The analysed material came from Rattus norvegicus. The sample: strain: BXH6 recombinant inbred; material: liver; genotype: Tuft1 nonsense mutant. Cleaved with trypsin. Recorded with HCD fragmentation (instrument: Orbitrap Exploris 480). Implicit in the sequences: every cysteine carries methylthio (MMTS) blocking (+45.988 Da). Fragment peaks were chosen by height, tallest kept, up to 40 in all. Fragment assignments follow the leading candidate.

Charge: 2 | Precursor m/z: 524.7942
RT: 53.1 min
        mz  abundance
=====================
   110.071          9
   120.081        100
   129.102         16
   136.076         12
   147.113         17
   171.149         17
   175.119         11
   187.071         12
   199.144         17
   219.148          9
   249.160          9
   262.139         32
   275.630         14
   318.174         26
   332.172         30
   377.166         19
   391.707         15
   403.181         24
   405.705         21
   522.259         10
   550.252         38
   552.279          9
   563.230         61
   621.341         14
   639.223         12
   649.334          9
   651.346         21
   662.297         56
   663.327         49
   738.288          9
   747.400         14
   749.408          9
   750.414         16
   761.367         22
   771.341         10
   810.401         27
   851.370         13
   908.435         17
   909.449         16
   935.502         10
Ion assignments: 175.119 = y1; 552.279 = y4; 651.346 = y5; 750.414 = y6; 935.502 = y8; 136.076 = immonium Y
Putative IDs: {"LGQVVDYVR": "90%"}
Elemental formula: C47H77N13O14; Mass error: +2.4 ppm; Bond coverage: 5 of 8; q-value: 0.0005; Source protein: Ubiquitin carboxyl-terminal hydrolase 16 (Usp16, Q2KJ09); Protein positions: 130-138; Observed mass: 1047.574 Da; Order not fixed by the main ion series: G2-Q3, D6-V8